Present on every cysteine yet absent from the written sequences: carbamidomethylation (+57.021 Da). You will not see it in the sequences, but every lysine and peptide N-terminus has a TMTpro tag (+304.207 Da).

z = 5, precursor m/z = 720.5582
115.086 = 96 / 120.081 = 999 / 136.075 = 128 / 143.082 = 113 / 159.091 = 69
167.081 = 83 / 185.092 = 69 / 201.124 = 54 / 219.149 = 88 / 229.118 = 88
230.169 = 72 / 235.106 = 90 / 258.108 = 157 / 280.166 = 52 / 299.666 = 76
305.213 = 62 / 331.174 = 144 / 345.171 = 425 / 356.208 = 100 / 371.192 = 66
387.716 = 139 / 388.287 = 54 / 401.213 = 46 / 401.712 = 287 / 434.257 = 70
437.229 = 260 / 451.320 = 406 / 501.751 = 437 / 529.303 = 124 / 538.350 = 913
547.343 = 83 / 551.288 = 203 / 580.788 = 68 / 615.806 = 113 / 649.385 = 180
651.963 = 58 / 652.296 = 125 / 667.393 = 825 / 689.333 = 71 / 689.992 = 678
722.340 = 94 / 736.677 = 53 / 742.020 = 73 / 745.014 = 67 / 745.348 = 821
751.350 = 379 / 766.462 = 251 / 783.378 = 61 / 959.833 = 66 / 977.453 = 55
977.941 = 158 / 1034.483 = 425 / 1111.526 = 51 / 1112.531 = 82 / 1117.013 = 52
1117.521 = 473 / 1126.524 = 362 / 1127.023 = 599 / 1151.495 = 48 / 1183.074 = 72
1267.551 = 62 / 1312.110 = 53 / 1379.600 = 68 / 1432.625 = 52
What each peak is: 451.320 (y(1) +K) | 538.350 (y(2) +S) | 667.393 (y(3) +E) | 766.462 (y(4) +V) | 529.303 (b(2) +SH) | 689.333 (b(3) +C) | 345.171 (b(3)++) | 401.712 (b(4)++ +I) | 437.229 (b(5)++ +A) | 501.751 (b(6)++ +E) | 551.288 (b(7)++ +V) | 615.806 (b(8)++ +E) | 649.385 (y(3)-H2O) | 115.086 (int. AA-CO) | 143.082 (int. AA) | 167.081 (int. PS-H2O) | 185.092 (int. PS) | 201.124 (int. SL) | 229.118 (int. EV) | 258.108 (int. AAD) | 371.192 (int. LAAD) | 120.081 (immonium F) | 305.213 (whole tag)
Call: SHCIAEVENDEM[Oxidation]PADLPSLAADFVESK (high)
PTMs: oxidation on M12 | Precursor error: +2.3 ppm | Bond coverage: 11 of 26 | Source protein: Albumin (ALB, P02768) | Location: 311-337 | Organism: Homo sapiens | Measured neutral mass: 3597.755 Da | Order not shown by the fragments: S1-H2, N9-F23

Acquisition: The sample was sourced from Homo sapiens. Experimental condition: run type: fraction series; material: spinal cord tissue; extract: high-pH reversed-phase peptide fraction; fraction: 58. Digested with trypsin. Fragmentation was carried out by HCD, with Orbitrap Astral as the instrument.